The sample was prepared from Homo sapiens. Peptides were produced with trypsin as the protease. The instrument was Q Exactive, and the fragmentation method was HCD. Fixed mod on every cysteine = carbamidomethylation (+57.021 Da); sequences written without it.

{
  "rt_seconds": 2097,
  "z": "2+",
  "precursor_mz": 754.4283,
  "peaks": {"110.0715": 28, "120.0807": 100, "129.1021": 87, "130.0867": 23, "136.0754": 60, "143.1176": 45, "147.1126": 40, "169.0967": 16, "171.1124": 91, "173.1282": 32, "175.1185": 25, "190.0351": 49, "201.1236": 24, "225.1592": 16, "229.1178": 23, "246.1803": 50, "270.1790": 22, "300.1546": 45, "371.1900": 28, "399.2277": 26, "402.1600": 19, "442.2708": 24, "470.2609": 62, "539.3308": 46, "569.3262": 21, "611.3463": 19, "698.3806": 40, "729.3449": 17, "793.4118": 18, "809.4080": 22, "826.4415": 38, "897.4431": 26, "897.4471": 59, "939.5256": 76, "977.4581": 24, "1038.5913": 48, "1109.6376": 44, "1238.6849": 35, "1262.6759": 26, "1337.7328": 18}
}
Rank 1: VAVEAVIQSHLDVK
Estimated confidence: 0.99
Modified residues: none | Chemical formula: C67H114N18O21 | Precursor mass error: +1.0 ppm | Protein: Partner and localizer of BRCA2 (PALB2, Q86YC2) | Precursor neutral mass: 1506.842 Da | Residues whose order the peaks leave open: V1-A2, H10-D12
Annotation: b2 = 171.1124, y1-H2O = 129.1021, y8 = 939.5256, b5 = 470.2609, y2 = 246.1803, y9 = 1038.5913, a2 = 143.1176, AVE internal = 300.1546, y10 = 1109.6376, y6 = 698.3806, y1 = 147.1126, y7 = 826.4415, y11 = 1238.6849, H immonium = 110.0715, AVEA internal = 371.1900, b4 = 399.2277, b12 = 1262.6759, VE-CO internal = 201.1236, y1-NH3 = 130.0867, VE internal = 229.1178, y7-NH3 = 809.4080, b3 = 270.1790, b6 = 569.3262, y5 = 611.3463, y12 = 1337.7328